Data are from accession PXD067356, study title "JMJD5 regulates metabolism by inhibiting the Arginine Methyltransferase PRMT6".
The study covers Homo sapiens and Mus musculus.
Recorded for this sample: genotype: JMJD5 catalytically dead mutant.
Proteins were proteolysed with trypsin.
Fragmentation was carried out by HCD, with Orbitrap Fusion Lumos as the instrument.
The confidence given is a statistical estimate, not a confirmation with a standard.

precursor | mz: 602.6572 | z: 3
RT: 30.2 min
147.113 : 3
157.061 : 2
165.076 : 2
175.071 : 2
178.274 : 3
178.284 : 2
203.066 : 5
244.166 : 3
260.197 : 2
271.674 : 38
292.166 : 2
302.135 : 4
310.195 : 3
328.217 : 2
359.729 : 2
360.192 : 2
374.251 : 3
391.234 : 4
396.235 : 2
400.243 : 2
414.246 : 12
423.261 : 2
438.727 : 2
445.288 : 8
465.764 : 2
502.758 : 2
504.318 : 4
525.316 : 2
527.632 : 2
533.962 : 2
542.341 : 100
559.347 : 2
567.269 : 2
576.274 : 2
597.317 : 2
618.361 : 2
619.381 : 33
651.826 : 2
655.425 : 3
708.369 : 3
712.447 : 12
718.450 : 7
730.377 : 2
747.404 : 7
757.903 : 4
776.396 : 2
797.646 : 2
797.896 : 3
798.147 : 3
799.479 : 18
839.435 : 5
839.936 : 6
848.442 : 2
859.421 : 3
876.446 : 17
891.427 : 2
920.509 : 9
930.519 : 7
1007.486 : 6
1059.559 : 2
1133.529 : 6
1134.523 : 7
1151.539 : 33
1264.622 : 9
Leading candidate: KYVLNEEMSGLPAARK (prob. 0.99)
Molecular formula: C79H132N22O24S; Calculated mass: 1804.9506 Da; Precursor error: -0.4 ppm; Share of listed intensity explained: 74%; Cleavages seen: 14 of 15; Neutral mass: 1804.950 Da; Residues the ladder does not order: A14-R15
Assignments: 147.113 is y1; 271.674 is y5^2+; 292.166 is b2; 328.217 is y6^2+; 374.251 is y3; 391.234 is b3; 396.235 is internal PAAR; 400.243 is y8^2+; 438.727 is b7^2+; 445.288 is y4; 465.764 is y9^2+; 504.318 is b4; 525.316 is y5-NH3; 542.341 is y5; 567.269 is b10-H2O^2+; 576.274 is b10^2+; 618.361 is b5; 651.826 is y12^2+; 655.425 is y6; 708.369 is y13^2+; 712.447 is y7; 730.377 is b6-NH3; 747.404 is b6; 757.903 is y14^2+; 799.479 is y8; 839.435 is y15^2+; 839.936 is y15^2+ iso1; 859.421 is b7-NH3; 876.446 is b7; 930.519 is y9; 1007.486 is b8; 1059.559 is y10; 1133.529 is b10-H2O; 1134.523 is b10-NH3; 1151.539 is b10; 1264.622 is b11